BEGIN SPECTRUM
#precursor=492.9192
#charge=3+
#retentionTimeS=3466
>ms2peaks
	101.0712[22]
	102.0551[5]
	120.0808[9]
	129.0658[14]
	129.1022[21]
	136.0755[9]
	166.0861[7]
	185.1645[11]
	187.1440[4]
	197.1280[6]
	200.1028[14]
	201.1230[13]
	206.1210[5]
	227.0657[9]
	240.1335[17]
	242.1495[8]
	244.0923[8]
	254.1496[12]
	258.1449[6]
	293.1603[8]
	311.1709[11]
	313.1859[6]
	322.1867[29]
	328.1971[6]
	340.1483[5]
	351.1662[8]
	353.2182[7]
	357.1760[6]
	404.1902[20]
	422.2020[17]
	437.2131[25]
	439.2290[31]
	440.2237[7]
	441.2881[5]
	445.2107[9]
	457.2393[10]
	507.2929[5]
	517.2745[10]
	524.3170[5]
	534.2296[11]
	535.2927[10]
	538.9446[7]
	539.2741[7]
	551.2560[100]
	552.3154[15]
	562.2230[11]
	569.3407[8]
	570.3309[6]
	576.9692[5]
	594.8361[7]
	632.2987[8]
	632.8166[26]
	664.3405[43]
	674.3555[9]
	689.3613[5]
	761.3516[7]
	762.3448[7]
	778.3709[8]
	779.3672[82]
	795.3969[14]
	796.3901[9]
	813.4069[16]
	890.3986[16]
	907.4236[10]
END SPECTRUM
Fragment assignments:
* 166.09 = y1 +F
* 322.19 = y2 +R
* 437.21 = y3 +D
* 551.26 = y4 +N
* 664.34 = y5 +L
* 779.37 = y6 +D
* 907.42 = y7 +Q
* 674.36 = y11^2
* 258.14 = b2 +EK
* 457.24 = b4 +AQ
* 813.41 = b7 +LQD
* 534.23 = y4-17
* 761.35 = y6-18
* 762.34 = y6-17
* 890.40 = y7-17
* 445.21 = y7-18^2
* 240.13 = b2-18
* 311.17 = b3-18
* 439.23 = b4-18
* 552.32 = b5-18
* 795.40 = b7-18
* 102.06 = a1
* 200.10 = int AQ
* 242.15 = int QL
* 244.09 = int QD
* 313.19 = int AQL
* 328.20 = int KAQ
* 357.18 = int LQD
* 101.07 = immonium Q
* 120.08 = immonium F
Candidate sequences: {"EKAQLQDLNDRF": "99%"}
PTMs: none
Monoisotopic mass: 1475.7369 Da
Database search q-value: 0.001
Precursor neutral mass: 1475.736 Da
Peptide ends: one end was not made by the enzyme

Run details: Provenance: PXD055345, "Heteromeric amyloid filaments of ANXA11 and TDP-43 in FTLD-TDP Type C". The sample analysed here came from Homo sapiens. Sample details: material: prefrontal cortex, sarkosyl-insoluble filament extract; clinical group: FTLD-TDP type C; extract: sarkosyl-insoluble, chymotrypsin digest; fraction: 1. The peptides result from digestion with chymotrypsin. Peptides were fragmented with HCD and the spectra were recorded on Q Exactive Plus.